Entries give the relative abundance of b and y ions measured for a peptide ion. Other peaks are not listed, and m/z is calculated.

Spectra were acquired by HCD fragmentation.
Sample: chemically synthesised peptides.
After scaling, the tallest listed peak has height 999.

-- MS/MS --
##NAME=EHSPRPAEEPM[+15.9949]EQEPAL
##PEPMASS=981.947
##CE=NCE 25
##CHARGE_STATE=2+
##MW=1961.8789
M/Z | abundance | assignment
----- | ----- | -----
203.139 | 74 | y(2)
267.109 | 216 | b(2)
300.192 | 911 | y(3)
354.141 | 111 | b(3)
767.833 | 135 | b(13)++
832.354 | 999 | b(14)++
848.896 | 86 | y(15)++
880.881 | 75 | b(15)++
916.399 | 231 | b(16)++
930.424 | 216 | y(8)
1033.470 | 286 | b(9)
1406.600 | 114 | b(12)
1534.659 | 133 | b(13)
1663.702 | 447 | b(14)
1696.785 | 95 | y(15)

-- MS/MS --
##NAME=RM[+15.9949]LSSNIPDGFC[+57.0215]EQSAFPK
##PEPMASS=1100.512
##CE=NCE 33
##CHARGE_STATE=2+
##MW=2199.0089
M/Z | abundance | assignment
----- | ----- | -----
147.113 | 136 | y(1)
244.166 | 999 | y(2)
391.234 | 306 | y(3)
462.271 | 77 | y(4)
549.303 | 80 | y(5)
591.292 | 24 | b(5)
677.362 | 79 | y(6)
818.419 | 466 | b(7)
869.880 | 33 | b(15)++
905.398 | 31 | b(16)++
1030.499 | 155 | b(9)
1170.525 | 182 | y(10)
1234.589 | 81 | b(11)
1382.604 | 128 | y(12)

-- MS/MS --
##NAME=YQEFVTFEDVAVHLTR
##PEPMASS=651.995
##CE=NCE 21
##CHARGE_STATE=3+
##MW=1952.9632
M/Z | abundance | assignment
----- | ----- | -----
175.119 | 23 | y(1)
276.167 | 10 | y(2)
292.129 | 385 | b(2)
348.711 | 7 | y(6)++
389.251 | 11 | y(3)
398.245 | 29 | y(7)++
421.172 | 142 | b(3)
455.759 | 11 | y(8)++
520.280 | 25 | y(9)++
526.310 | 41 | y(4)
568.240 | 52 | b(4)
593.814 | 48 | y(10)++
625.378 | 25 | y(5)
644.338 | 277 | y(11)++
667.309 | 50 | b(5)
693.872 | 208 | y(12)++
696.415 | 42 | y(6)
767.407 | 321 | y(13)++
831.928 | 999 | y(14)++
895.957 | 55 | y(15)++
910.510 | 12 | y(8)
1039.553 | 10 | y(9)
1159.494 | 12 | b(9)
1186.621 | 8 | y(10)

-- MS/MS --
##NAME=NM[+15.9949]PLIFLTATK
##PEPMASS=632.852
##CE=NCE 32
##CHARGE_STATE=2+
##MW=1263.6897
M/Z | abundance | assignment
----- | ----- | -----
147.113 | 137 | y(1)
248.160 | 61 | y(2)
262.086 | 636 | b(2)
319.198 | 40 | y(3)
420.245 | 140 | y(4)
472.222 | 19 | b(4)
502.313 | 121 | y(9)++
533.329 | 75 | y(5)
575.831 | 19 | y(10)++
680.398 | 291 | y(6)
793.482 | 264 | y(7)
906.566 | 67 | y(8)
1003.619 | 999 | y(9)

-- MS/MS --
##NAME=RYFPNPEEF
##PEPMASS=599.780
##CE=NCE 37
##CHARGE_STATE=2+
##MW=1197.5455
M/Z | abundance | assignment
----- | ----- | -----
166.086 | 235 | y(1)
282.650 | 28 | b(4)++
295.129 | 17 | y(2)
320.172 | 45 | b(2)
339.672 | 28 | b(5)++
388.198 | 7 | b(6)++
424.171 | 5 | y(3)
467.240 | 307 | b(3)
521.224 | 43 | y(4)
564.293 | 28 | b(4)
678.336 | 999 | b(5)
775.389 | 16 | b(6)
904.431 | 199 | b(7)
1033.474 | 63 | b(8)

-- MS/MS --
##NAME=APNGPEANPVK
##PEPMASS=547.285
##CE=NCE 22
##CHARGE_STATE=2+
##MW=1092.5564
M/Z | abundance | assignment
----- | ----- | -----
147.113 | 116 | y(1)
169.097 | 163 | b(2)
246.181 | 10 | y(2)
283.140 | 79 | b(3)
340.162 | 174 | b(4)
343.234 | 105 | y(3)
377.708 | 52 | y(7)++
406.219 | 32 | y(8)++
457.277 | 44 | y(4)
463.241 | 259 | y(9)++
511.767 | 999 | y(10)++
528.314 | 59 | y(5)
566.257 | 31 | b(6)
657.357 | 8 | y(6)
751.337 | 107 | b(8)
754.409 | 182 | y(7)
811.431 | 192 | y(8)
925.474 | 233 | y(9)
947.458 | 78 | b(10)
1022.527 | 6 | y(10)

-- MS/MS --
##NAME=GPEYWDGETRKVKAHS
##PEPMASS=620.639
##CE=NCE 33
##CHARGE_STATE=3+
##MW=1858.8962
M/Z | abundance | assignment
----- | ----- | -----
106.050 | 116 | y(1)
155.081 | 717 | b(2)
243.109 | 626 | y(2)
284.124 | 689 | b(3)
314.146 | 130 | y(3)
442.241 | 79 | y(4)
447.187 | 105 | b(4)
463.780 | 144 | y(8)++
556.812 | 567 | y(10)++
614.326 | 464 | y(11)++
707.365 | 999 | y(12)++
788.897 | 850 | y(13)++
853.418 | 508 | y(14)++

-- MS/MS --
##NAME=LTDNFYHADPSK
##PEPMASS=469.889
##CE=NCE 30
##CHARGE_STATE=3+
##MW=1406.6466
M/Z | abundance | assignment
----- | ----- | -----
147.113 | 277 | y(1)
215.139 | 218 | b(2)
234.145 | 112 | y(2)
327.664 | 45 | y(6)++
331.198 | 999 | y(3)
446.225 | 110 | y(4)
482.730 | 78 | y(8)++
517.262 | 111 | y(5)
539.235 | 34 | b(9)++
539.751 | 177 | y(9)++
597.265 | 421 | y(10)++
647.789 | 626 | y(11)++
654.321 | 231 | y(6)
817.384 | 117 | y(7)
1078.495 | 30 | y(9)

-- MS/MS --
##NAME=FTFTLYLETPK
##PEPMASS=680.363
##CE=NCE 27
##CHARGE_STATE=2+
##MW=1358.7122
M/Z | abundance | assignment
----- | ----- | -----
147.113 | 25 | y(1)
244.166 | 205 | y(2)
249.123 | 597 | b(2)
345.213 | 227 | y(3)
396.192 | 29 | b(3)
432.247 | 11 | y(7)++
474.256 | 115 | y(4)
497.239 | 98 | b(4)
556.305 | 80 | y(9)++
587.340 | 268 | y(5)
606.829 | 7 | y(10)++
610.324 | 35 | b(5)
750.403 | 867 | y(6)
773.387 | 20 | b(6)
863.487 | 549 | y(7)
964.535 | 697 | y(8)
1111.603 | 999 | y(9)
1116.561 | 7 | b(9)
1212.651 | 160 | y(10)

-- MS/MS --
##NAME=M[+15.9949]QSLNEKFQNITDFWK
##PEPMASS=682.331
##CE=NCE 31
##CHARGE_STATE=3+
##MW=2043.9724
M/Z | abundance | assignment
----- | ----- | -----
147.113 | 945 | y(1)
276.101 | 466 | b(2)
333.192 | 420 | y(2)
363.133 | 115 | b(3)
480.261 | 407 | y(3)
595.287 | 160 | y(4)
618.788 | 133 | b(10)++
663.846 | 158 | y(10)++
696.335 | 959 | y(5)
785.388 | 155 | y(12)++
809.419 | 409 | y(6)
841.930 | 302 | y(13)++
885.446 | 999 | y(14)++
923.462 | 416 | y(7)
1051.521 | 180 | y(8)
1198.589 | 534 | y(9)

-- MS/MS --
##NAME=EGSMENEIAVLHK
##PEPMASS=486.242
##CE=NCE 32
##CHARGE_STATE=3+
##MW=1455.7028
M/Z | abundance | assignment
----- | ----- | -----
147.113 | 152 | y(1)
187.071 | 31 | b(2)
199.132 | 5 | y(3)++
248.666 | 30 | y(4)++
274.103 | 31 | b(3)
284.172 | 362 | y(2)
340.726 | 34 | y(6)++
397.256 | 336 | y(3)
405.248 | 9 | y(7)++
462.269 | 92 | y(8)++
496.324 | 297 | y(4)
526.790 | 103 | y(9)++
534.186 | 10 | b(5)
567.361 | 999 | y(5)
592.311 | 122 | y(10)++
635.827 | 25 | y(11)++
648.229 | 25 | b(6)
680.445 | 273 | y(6)
777.272 | 45 | b(7)
809.488 | 76 | y(7)
923.531 | 76 | y(8)
1052.573 | 38 | y(9)